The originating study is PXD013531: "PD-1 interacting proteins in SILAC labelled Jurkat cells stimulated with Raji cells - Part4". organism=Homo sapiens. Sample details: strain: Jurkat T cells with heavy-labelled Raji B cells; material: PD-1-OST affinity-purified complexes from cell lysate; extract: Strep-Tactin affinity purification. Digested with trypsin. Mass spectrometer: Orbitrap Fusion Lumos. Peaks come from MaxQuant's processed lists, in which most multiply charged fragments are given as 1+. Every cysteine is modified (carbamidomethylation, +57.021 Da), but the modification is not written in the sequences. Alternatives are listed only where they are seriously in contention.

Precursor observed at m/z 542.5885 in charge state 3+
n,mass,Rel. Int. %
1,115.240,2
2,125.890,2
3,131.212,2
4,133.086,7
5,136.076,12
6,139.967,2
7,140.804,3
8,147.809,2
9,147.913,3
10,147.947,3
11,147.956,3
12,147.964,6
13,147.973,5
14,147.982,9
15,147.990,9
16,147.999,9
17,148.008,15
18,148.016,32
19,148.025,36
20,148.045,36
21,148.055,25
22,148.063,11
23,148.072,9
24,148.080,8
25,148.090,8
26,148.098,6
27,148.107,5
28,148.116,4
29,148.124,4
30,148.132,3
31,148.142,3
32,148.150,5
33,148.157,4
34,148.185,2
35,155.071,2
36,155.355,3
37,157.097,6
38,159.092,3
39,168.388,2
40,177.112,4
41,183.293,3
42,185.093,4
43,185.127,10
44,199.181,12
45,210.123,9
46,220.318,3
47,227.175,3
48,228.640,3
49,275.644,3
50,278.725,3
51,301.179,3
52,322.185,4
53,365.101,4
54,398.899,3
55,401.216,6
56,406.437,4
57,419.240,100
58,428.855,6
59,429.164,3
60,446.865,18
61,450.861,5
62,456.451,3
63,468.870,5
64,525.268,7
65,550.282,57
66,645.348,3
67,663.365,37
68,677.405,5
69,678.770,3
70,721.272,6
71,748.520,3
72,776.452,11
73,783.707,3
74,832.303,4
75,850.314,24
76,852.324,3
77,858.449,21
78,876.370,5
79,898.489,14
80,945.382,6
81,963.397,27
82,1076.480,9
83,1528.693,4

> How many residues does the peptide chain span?
Number of residues: 13.

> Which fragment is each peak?
185.127 y1, 322.185 y2, 419.240 y3, 210.123 y3^2+, 550.282 y4, 275.644 y4^2+, 663.365 y5, 776.452 y6, 185.093 b2, 429.164 b4, 721.272 b6, 850.314 b7, 963.397 b8, 1076.480 b9, 832.303 b7-18, 945.382 b8-18, 157.097 a2, 199.181 int(LL-28), 227.175 int(LL), 136.076 Y immonium

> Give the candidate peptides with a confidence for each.
- SPEDEYELLMPHR[Label:13C(6)15N(4)] (confidence 99%)

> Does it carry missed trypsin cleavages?
Zero missed sites.

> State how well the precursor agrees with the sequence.
The theoretical value, m/z 542.5883, yields a relative error of +0.4 ppm.

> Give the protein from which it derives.
Germinal center-associated signaling and motility protein (GCSAM, Q8N6F7), residues 143 to 155.

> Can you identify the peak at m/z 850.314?
That peak, m/z 850.314, is b7: the first 7 residues (SPEDEYE), charge 1+.